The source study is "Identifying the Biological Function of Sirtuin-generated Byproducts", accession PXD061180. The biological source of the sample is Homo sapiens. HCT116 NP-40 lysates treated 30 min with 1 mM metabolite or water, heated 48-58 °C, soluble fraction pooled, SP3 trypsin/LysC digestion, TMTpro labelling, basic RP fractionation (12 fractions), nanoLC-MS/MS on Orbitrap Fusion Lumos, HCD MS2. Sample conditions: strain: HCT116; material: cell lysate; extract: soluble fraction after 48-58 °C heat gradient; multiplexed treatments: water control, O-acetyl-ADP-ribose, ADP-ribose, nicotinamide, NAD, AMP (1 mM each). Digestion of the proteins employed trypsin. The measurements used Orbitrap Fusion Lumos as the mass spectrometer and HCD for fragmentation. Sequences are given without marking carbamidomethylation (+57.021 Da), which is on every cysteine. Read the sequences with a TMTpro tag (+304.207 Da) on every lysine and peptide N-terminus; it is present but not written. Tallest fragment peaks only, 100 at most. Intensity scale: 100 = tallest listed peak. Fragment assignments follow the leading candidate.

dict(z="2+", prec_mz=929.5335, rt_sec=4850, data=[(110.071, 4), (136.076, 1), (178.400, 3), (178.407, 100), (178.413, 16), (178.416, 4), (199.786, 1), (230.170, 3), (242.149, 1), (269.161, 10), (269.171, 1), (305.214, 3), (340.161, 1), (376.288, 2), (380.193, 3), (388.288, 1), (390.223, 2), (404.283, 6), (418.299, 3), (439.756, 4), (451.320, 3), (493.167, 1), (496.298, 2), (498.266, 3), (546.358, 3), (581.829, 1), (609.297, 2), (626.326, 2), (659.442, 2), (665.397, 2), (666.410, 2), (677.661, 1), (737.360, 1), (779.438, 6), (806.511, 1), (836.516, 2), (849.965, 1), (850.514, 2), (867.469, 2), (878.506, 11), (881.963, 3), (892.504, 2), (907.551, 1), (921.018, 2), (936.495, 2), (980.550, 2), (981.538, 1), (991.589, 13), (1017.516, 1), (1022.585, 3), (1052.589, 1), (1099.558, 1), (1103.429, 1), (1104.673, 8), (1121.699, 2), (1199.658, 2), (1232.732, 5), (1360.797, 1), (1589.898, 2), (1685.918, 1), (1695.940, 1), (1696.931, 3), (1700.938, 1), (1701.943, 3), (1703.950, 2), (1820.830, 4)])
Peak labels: 269.161 is y2, 498.266 is y4, 626.326 is y5, 867.469 is y7, 980.550 is y8, 404.283 is b1, 665.397 is b3, 779.438 is b4, 878.506 is b5, 991.589 is b6, 1104.673 is b7, 1232.732 is b8, 1360.797 is b9, 1589.898 is b11, 380.193 is y3-NH3, 609.297 is y5-NH3, 737.360 is y6-NH3, 376.288 is a1, 850.514 is a5, 921.018 is p-NH3 2+, 110.071 is H immonium, 305.214 is cleaved tag
Best candidate: VFNNVLLQQTQHL (prob. 99%)
Mods: only the fixed ones
Formula: C78[13C]7H137N21[15N]2O23
Monoisotopic mass: 1857.0433 Da
Mass error: +4.9 ppm
Intensity explained: 32%
Bond coverage: 9 of 12
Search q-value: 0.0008
Protein's organism: Homo sapiens
Residues the ladder does not order: F2-N3, T10-Q11, H12-L13